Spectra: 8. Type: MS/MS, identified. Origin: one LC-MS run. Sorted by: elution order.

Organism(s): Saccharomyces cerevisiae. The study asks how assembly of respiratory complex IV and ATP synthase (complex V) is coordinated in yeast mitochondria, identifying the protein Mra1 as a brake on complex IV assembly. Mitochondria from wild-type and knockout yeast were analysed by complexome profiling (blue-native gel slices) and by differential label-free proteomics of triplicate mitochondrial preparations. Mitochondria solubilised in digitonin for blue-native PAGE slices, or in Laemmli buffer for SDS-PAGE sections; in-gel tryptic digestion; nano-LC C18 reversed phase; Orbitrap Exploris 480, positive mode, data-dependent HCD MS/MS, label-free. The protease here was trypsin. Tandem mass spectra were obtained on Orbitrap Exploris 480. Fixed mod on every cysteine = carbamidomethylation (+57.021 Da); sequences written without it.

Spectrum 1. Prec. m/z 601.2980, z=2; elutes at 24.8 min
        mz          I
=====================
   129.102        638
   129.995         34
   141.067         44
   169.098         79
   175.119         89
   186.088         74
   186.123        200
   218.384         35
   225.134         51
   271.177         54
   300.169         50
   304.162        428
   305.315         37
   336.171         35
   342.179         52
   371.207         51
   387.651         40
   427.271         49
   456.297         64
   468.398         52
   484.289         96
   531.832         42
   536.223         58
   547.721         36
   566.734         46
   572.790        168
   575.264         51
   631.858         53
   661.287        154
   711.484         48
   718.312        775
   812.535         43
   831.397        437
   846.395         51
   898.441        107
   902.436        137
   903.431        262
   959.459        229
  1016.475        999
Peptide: GKGGALGGANDER (0.99)
Formula: C47H80N18O19
Bonds covered: 9 of 12
Peaks accounted for: 169.098 = b2-NH3, 175.119 = y1, 186.088 = internal-AN, 186.123 = b2, 225.134 = b3-H2O, 300.169 = b4, 304.162 = y2, 371.207 = b5, 456.297 = a6, 484.289 = b6, 572.790 = y12^2+, 661.287 = y6, 718.312 = y7, 831.397 = y8, 898.441 = b11, 902.436 = y9, 959.459 = y10, 1016.475 = y11

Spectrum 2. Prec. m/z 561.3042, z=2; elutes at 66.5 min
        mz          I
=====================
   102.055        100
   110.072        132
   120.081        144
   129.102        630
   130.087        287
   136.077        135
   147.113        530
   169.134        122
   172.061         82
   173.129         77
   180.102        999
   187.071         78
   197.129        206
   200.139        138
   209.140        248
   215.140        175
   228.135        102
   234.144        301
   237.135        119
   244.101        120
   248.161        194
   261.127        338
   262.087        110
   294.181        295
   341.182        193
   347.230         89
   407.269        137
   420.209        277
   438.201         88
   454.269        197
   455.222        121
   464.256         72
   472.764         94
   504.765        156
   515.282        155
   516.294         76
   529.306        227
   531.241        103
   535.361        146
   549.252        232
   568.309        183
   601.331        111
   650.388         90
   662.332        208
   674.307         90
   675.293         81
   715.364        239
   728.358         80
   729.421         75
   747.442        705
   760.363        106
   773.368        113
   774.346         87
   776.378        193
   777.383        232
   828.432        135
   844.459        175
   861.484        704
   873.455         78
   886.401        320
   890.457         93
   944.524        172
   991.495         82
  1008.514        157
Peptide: IM[+15.9949]NPDKIFK (0.99)
Formula: C51H84N12O14S
Bonds covered: 8 of 8
Peaks accounted for: 120.081 = immonium F, 129.102 = y1-H2O, 130.087 = y1-NH3, 147.113 = y1, 197.129 = b2-CH4SO, 261.127 = b2, 294.181 = y2, 341.182 = internal-PDK, 407.269 = y3, 454.269 = internal-PDKI, 455.222 = internal-NPDK, 472.764 = y8-CH4SO^2+, 504.765 = y8^2+, 529.306 = p-CH4SO^2+, 535.361 = y4, 601.331 = internal-PDKIF, 650.388 = y5, 747.442 = y6, 828.432 = b7, 844.459 = y7-NH3, 861.484 = y7, 944.524 = y8-CH4SO, 991.495 = y8-NH3, 1008.514 = y8

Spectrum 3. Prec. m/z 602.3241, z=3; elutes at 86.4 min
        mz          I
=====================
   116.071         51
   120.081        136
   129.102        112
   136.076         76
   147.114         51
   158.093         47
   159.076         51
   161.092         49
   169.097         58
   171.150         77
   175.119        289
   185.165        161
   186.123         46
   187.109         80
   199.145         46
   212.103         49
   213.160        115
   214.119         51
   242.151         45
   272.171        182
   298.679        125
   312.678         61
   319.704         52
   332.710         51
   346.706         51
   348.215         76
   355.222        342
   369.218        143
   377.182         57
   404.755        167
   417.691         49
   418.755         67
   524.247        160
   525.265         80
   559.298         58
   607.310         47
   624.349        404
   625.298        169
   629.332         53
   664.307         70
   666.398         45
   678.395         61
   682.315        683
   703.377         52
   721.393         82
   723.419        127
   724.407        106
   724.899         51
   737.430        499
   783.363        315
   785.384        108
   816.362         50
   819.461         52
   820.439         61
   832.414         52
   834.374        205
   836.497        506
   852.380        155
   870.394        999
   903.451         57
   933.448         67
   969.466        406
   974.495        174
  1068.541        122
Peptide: APNKNVLVVSTGTFSDR (0.99)
Formula: C78H129N23O26
Bonds covered: 11 of 16
Peaks accounted for: 120.081 = immonium F, 158.093 = y1-NH3, 159.076 = internal-TG, 169.097 = b2, 171.150 = internal-VV-CO, 175.119 = y1, 185.165 = internal-VL-CO, 186.123 = internal-NV-CO, 187.109 = internal-VS, 199.145 = internal-VV, 212.103 = internal-PN, 213.160 = internal-VL, 214.119 = internal-NV, 312.678 = b6^2+, 369.218 = b7^2+, 377.182 = y3, 418.755 = b8^2+, 524.247 = y4, 624.349 = b6, 625.298 = y5, 664.307 = y6-H2O, 666.398 = internal-PNKNVL, 682.315 = y6, 737.430 = b7, 783.363 = y7, 819.461 = b8-NH3, 836.497 = b8, 852.380 = y8-H2O, 870.394 = y8, 969.466 = y9, 1068.541 = y10

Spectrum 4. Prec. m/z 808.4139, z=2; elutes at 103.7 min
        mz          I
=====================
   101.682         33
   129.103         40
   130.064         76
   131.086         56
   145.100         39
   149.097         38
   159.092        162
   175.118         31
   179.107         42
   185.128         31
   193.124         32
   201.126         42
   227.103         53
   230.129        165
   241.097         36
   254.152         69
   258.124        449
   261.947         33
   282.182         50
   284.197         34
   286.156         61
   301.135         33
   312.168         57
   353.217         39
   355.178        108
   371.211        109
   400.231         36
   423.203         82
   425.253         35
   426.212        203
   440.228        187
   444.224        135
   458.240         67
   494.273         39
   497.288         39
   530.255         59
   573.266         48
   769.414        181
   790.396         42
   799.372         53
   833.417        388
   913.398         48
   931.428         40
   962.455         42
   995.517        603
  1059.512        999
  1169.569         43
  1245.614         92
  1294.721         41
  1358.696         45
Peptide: WAISVPEPSQM[+15.9949]INK (0.90)
Formula: C72H114N18O22S
Bonds covered: 6 of 13
Peaks accounted for: 129.103 = y1-H2O, 159.092 = immonium W, 185.128 = internal-AI, 227.103 = internal-PE, 230.129 = a2, 258.124 = b2, 371.211 = b3, 440.228 = b4-H2O, 458.240 = b4, 530.255 = y9^2+, 573.266 = internal-PSQM[+15.9949]I, 769.414 = y7-CH4SO, 833.417 = y7, 962.455 = y8, 995.517 = y9-CH4SO, 1059.512 = y9, 1245.614 = y11, 1358.696 = y12

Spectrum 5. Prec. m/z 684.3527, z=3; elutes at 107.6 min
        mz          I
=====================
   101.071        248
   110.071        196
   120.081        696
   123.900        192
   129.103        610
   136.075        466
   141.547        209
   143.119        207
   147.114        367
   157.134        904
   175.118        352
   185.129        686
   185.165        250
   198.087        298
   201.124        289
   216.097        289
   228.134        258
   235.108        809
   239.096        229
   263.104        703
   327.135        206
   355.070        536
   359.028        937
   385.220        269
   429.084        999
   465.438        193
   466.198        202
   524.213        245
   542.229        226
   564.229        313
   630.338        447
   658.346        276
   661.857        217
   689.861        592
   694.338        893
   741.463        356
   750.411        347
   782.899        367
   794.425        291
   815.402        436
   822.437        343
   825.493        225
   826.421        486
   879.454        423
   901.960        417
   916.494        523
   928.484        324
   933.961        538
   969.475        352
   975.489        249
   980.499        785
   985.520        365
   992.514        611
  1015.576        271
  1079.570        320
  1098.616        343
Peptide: LAGSASWGELVTGKPQM[+15.9949]FR (0.99)
Formula: C91H143N25O27S
Bonds covered: 11 of 18
Peaks accounted for: 101.071 = immonium Q, 120.081 = immonium F, 157.134 = a2, 175.118 = y1, 185.129 = b2, 198.087 = internal-AGS-H2O, 216.097 = internal-AGS, 630.338 = y5-CH4SO, 689.861 = y12^2+, 694.338 = y5, 782.899 = y13^2+, 822.437 = y6, 826.421 = y14^2+, 879.454 = y7, 901.960 = y17-CH4SO^2+, 933.961 = y17^2+, 969.475 = y18^2+, 980.499 = y8, 1015.576 = y9-CH4SO, 1079.570 = y9

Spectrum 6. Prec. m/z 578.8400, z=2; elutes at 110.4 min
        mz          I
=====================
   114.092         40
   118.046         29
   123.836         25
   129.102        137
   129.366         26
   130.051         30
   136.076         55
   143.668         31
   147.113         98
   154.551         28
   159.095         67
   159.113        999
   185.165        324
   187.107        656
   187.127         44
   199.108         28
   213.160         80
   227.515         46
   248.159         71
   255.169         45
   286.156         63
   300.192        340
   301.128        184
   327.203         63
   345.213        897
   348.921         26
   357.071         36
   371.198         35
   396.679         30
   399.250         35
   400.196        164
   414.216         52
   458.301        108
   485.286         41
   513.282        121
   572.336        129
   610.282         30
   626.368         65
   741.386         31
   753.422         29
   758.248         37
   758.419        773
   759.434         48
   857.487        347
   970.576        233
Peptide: SVLVWNIPTK (0.99)
Formula: C55H89N13O14
Bonds covered: 8 of 9
Peaks accounted for: 129.102 = y1-H2O, 147.113 = y1, 159.113 = a2, 185.165 = internal-VL-CO, 187.107 = b2, 199.108 = internal-PT, 213.160 = internal-VL, 248.159 = y2, 286.156 = internal-VW, 300.192 = b3, 301.128 = internal-WN, 327.203 = y3-H2O, 345.213 = y3, 371.198 = y6-NH3^2+, 400.196 = internal-VWN, 414.216 = internal-WNI, 458.301 = y4, 513.282 = internal-LVWN, 572.336 = y5, 741.386 = y6-NH3, 758.419 = y6, 857.487 = y7, 970.576 = y8

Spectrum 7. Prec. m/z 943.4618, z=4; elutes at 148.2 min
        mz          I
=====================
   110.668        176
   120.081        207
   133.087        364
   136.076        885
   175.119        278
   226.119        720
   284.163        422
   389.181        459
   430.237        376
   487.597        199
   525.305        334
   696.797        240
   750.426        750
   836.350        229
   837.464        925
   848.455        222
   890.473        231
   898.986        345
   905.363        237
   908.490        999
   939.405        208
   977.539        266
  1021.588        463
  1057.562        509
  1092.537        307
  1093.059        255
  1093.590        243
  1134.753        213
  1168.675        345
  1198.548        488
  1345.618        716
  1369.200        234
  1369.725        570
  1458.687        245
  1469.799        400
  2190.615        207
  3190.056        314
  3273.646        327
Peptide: NADM[+15.9949]SSTLSLPQYYACGVTGGIVNSFLASPIEHVR (0.90)
Formula: C164H256N44O54S2
Bonds covered: 9 of 34
Peaks accounted for: 120.081 = immonium F, 136.076 = immonium Y, 175.119 = y1, 226.119 = internal-PQ, 389.181 = internal-PQY, 750.426 = y6, 836.350 = b8, 837.464 = y7, 848.455 = y16^2+, 890.473 = y8-H2O, 898.986 = y17^2+, 905.363 = b9-H2O, 908.490 = y8, 1021.588 = y9, 1369.725 = y12

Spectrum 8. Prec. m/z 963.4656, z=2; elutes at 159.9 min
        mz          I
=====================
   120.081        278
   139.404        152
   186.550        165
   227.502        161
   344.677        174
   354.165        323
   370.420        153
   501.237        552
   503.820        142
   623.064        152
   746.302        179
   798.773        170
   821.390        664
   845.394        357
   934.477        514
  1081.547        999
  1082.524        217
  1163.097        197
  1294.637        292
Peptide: [-17.0265]-QIEFMNVFLGFEQANR (0.90)
Formula: C88H128N22O25S
Bonds covered: 6 of 15
Peaks accounted for: 120.081 = immonium F, 354.165 = b3, 501.237 = b4, 821.390 = y7, 845.394 = b7, 934.477 = y8, 1081.547 = y9, 1294.637 = y11